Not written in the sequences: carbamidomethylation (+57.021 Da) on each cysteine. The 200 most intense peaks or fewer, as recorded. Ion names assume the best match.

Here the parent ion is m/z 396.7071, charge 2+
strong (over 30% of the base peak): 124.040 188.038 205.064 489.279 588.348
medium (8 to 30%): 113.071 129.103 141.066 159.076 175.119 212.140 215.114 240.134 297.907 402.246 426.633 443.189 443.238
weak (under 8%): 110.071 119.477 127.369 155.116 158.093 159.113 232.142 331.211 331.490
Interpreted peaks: 141.066: b2-CH4SO; 158.093: y1-NH3; 159.076: internal-SA; 175.119: y1; 205.064: b2; 215.114: y2-NH3; 232.142: y2; 240.134: b3-CH4SO; 331.211: y3; 402.246: y4; 489.279: y5; 588.348: y6
Suggested sequence: GM(ox)VSAVGR
Estimated confidence: 99%
Modified residues: oxidation on M2; Elemental formula: C31H57N11O11S; Precursor error: +4.6 ppm; Intensity explained: 56%; Backbone bonds with an ion: 6 of 7; Observed mass: 791.400 Da

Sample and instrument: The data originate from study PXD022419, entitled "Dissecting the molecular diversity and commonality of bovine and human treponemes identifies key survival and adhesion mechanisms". Sample conditions: material: cell pellet. Peptides were produced with trypsin as the protease. MS used: Q Exactive.